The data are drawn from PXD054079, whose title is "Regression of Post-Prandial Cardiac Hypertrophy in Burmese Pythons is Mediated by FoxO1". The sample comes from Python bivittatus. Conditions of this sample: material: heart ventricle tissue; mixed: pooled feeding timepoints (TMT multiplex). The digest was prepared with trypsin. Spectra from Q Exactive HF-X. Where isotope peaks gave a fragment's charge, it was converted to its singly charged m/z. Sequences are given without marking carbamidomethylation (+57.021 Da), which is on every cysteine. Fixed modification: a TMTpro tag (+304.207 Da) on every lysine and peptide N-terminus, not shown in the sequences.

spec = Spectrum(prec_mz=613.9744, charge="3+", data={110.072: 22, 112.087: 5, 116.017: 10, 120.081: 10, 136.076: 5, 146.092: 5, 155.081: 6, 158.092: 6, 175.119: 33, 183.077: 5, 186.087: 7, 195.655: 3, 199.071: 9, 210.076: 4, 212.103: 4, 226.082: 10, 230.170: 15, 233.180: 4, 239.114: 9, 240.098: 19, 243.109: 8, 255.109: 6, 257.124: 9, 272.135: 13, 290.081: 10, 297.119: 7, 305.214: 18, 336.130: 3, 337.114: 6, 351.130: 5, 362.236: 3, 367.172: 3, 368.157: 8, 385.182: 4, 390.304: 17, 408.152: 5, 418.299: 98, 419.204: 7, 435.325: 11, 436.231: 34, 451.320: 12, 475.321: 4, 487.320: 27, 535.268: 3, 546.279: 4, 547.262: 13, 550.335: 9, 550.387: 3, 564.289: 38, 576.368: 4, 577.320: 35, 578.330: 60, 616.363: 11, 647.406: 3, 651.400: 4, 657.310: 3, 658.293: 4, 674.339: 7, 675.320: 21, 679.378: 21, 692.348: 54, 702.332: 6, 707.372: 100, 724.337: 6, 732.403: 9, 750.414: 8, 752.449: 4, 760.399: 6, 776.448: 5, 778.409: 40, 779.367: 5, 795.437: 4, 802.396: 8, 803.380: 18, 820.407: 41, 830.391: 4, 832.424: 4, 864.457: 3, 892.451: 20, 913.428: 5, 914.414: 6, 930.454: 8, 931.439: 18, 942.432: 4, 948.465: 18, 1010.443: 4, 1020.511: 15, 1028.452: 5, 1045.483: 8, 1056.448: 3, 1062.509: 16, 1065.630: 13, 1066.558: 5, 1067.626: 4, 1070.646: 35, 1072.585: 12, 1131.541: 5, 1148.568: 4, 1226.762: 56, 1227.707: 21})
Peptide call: LCEANQQQQFNR - 99%
Mods: only the fixed ones
Calculated mass: 1838.9018 Da
Mass error: -0.2 ppm
Explained intensity: 60%
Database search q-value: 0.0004
From protein: Spectrin alpha chain, non-erythrocytic 1 (SPTAN1, A0A9F2WB58)
Assignments: Imm-R-NH3 = 112.09; Imm-F = 120.08; y1-NH3 = 158.09; y1 = 175.12; internal AN = 186.09; internal NQ = 243.11; internal QQ = 257.12; y2-NH3 = 272.14; internal CE = 290.08; tag ion = 305.21; internal QQQ = 385.18; a1 = 390.30; b1 = 418.30; y3-NH3 = 419.20; y3 = 436.23; y4-H2O = 546.28; y4-NH3 = 547.26; a2 = 550.34; y4 = 564.29; b2 = 578.33; y5-NH3 = 675.32; a3 = 679.38; y5 = 692.35; b3 = 707.37; a4 = 750.41; b4-H2O = 760.40; b4 = 778.41; y6-NH3 = 803.38; y6 = 820.41; a5 = 864.46; b5 = 892.45; y7-NH3 = 931.44; y7 = 948.47; b6 = 1020.51; y8-NH3 = 1045.48; y8 = 1062.51; b7-NH3 = 1131.54; b7 = 1148.57